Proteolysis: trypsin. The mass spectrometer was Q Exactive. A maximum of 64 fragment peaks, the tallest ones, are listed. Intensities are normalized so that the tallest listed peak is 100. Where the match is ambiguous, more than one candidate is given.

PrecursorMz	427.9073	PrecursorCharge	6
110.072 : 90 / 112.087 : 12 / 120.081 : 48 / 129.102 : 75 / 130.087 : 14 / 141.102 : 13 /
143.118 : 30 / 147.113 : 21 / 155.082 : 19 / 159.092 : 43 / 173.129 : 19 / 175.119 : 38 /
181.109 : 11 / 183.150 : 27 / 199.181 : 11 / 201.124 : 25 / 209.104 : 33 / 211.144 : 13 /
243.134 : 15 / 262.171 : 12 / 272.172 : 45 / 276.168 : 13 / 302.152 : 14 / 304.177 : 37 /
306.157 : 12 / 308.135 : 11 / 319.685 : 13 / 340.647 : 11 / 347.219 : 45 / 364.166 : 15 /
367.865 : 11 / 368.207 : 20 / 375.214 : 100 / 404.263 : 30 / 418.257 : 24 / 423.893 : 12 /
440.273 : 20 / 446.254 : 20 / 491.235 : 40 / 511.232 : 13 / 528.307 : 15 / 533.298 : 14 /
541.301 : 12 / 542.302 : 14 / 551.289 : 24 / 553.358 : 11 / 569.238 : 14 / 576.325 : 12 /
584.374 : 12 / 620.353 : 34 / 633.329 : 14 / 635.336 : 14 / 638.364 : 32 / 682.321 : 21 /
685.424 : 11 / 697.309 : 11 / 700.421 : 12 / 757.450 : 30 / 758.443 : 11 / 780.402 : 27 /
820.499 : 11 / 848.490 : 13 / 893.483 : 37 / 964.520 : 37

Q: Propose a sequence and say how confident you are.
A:
- RFAAPSRPLSPLPAHALFNDKTR - 99%

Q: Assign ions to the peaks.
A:
immonium H	110.072
immonium R-NH3	112.087
immonium F	120.081
internal LS-CO	173.129
y1+	175.119
internal AH-CO	181.109
internal PL-CO	183.150
internal LS	201.124
internal AH	209.104
internal PL	211.144
y2+	276.168
b2+	304.177
internal PAH	306.157
a3+	347.219
y9+++	367.865
b3+	375.214
y3+	404.263
a4+	418.257
y11+++	423.893
b4+	446.254
b10-H2O++	533.298
b10++	542.302
y9++	551.289
y5+	633.329
y11++	635.336
b12-H2O++	638.364
y6+	780.402
y7+	893.483
y8+	964.520

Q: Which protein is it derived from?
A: Probable ATP-citrate synthase subunit 1 (B14D6.310, Q8X097), residues 32 to 54.

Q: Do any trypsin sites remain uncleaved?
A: n = 2; after R1 and K21.

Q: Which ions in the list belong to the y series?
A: y1, y2, y3, y5, y6, y7, y8, y9 and y11.

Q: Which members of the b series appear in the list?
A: b2, b3, b4 and b10.